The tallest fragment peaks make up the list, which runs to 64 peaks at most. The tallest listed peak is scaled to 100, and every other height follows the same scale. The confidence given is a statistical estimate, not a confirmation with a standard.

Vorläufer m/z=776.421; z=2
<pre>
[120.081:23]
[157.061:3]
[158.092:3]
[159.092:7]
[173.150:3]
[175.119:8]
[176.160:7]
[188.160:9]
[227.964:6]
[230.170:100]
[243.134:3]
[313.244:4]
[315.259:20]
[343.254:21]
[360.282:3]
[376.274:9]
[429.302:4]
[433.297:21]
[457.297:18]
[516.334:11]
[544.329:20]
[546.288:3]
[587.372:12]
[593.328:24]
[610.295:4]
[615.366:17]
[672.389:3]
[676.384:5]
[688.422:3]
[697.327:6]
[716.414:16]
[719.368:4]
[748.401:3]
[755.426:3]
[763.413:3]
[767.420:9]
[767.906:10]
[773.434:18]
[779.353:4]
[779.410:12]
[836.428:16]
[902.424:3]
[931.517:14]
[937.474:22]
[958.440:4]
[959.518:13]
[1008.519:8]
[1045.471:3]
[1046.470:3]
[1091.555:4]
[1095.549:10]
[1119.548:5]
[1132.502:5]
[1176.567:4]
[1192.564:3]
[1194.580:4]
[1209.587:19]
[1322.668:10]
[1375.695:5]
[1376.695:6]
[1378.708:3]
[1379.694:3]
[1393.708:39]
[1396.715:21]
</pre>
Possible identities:
  [TMT6plex]-LNSATGWC[Carbamidomethyl]GK[TMT6plex], 99%
Modified residues: a TMT 6/10/11-plex tag on the N-terminus, carbamidomethylation on C8 and a TMT 6/10/11-plex tag on K10; Elemental formula: C62[13C]8H112N16[15N]2O19S; Matched intensity: 69%; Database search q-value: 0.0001; Species: Drosophila melanogaster; Neutral mass: 1550.827 Da; Residues whose order the peaks leave open: none
Explained peaks: 230.170 -> tag ion, 593.328 -> y3, 937.474 -> y6, 343.254 -> b1, 433.297 -> y2, 544.329 -> b3, 315.259 -> a1, 1209.587 -> y9, 457.297 -> b2, 773.434 -> b6, 615.366 -> b4, 716.414 -> b5, 836.428 -> y5, 931.517 -> a7, 959.518 -> b7, 587.372 -> a4, 779.410 -> y4, 516.334 -> a3, 1095.549 -> y8, 767.906 -> prec-NH3 2+, 376.274 -> y1, 767.420 -> prec-H2O 2+, 1008.519 -> y7, 159.092 -> immonium W, 1119.548 -> b8, 1176.567 -> b9, 429.302 -> a2, 1091.555 -> a8, 688.422 -> a5, 1192.564 -> y9-NH3, 755.426 -> b6-H2O

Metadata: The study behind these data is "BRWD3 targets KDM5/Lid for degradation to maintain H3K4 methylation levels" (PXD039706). Sample species: Drosophila melanogaster. The study asks how the Cul4-DDB1 substrate receptor BRWD3 controls H3K4 methylation in Drosophila. Anti-HA immunoprecipitates from embryos expressing BRWD3-HA and from Oregon-R control embryos (three biological replicates each) were TMT-labelled, pooled and analysed together to find BRWD3 interactors. Sample details: material: embryos; time: 18-24 h after egg laying; extract: anti-HA immunoprecipitation; mixed conditions: BRWD3-HA IP and Oregon-R control IP, 3 replicates each. Proteins were subjected to digestion with trypsin. Instrument used: Orbitrap Fusion. Fragmentation used: HCD.